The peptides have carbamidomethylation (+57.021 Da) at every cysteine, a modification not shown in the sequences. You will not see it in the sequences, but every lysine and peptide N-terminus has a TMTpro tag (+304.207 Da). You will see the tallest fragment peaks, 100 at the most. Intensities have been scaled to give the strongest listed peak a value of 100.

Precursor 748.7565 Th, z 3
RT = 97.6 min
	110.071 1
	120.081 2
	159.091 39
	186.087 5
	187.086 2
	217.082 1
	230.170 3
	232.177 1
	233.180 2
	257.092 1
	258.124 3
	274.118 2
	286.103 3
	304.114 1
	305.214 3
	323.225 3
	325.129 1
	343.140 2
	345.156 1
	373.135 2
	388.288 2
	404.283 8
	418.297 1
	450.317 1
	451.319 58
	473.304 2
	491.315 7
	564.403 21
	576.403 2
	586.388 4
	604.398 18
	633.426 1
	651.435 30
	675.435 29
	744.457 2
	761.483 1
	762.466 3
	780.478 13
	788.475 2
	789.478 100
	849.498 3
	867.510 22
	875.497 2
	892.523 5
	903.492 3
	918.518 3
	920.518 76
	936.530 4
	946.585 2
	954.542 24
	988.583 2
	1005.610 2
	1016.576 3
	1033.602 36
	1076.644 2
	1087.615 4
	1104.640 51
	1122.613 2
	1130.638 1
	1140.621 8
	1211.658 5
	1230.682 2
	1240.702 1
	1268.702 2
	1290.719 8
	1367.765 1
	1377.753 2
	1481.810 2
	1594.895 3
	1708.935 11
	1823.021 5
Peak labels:
| m/z | ion |
|---|---|
| 789.48 | b5 |
| 920.52 | b6 |
| 451.32 | y1 |
| 1104.64 | b8 |
| 159.09 | imm. W |
| 1033.60 | b7 |
| 651.44 | y3 |
| 675.44 | b4 |
| 954.54 | y6 |
| 867.51 | y5 |
| 564.40 | y2 |
| 604.40 | b3 |
| 780.48 | y4 |
| 1140.62 | y7 |
| 404.28 | b1 |
| 1290.72 | b9 |
| 491.32 | b2 |
| 186.09 | internal AN |
| 1211.66 | y8 |
| 892.52 | a6 |
| 1087.62 | b8-17 |
| 586.39 | b3-18 |
| 936.53 | y6-18 |
| 305.21 | intact tag |
| 849.50 | y5-18 |
| 903.49 | b6-17 |
| 1016.58 | b7-17 |
| 258.12 | internal AW |
| 762.47 | y4-18 |
| 286.10 | internal SSE-18 |
| 274.12 | internal WS |
| 1005.61 | a7 |
| 1377.75 | b10 |
| 1076.64 | a8 |
| 576.40 | a3 |
| 1122.61 | y7-18 |
| 473.30 | b2-18 |
| 304.11 | internal SSE |
| 761.48 | a5 |
| 217.08 | internal SE |
| 633.43 | y3-18 |
| 345.16 | internal AWS |
Proposed sequence: VSIANMLAWSSESIK
Chance of being right: 99%
Other possibilities: none
Chemical formula: C88[13C]14H168N20[15N]4O29S | Precursor mass error: -0.2 ppm | Backbone bonds with an ion: 14 of 14 | Precursor neutral mass: 2243.248 Da

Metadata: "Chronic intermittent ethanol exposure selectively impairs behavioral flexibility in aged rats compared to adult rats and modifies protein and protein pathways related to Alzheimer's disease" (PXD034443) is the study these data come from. The sample was sourced from Rattus norvegicus. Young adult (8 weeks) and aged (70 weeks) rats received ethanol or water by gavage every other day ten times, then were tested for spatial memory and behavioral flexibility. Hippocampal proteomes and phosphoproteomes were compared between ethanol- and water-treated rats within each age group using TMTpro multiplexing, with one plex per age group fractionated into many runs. The sample: material: hippocampus; time: aged (70 weeks old at start); tmt mix: ethanol gavage and water gavage rats; fraction: 21. The digest was prepared with trypsin. Spectra from Q Exactive HF.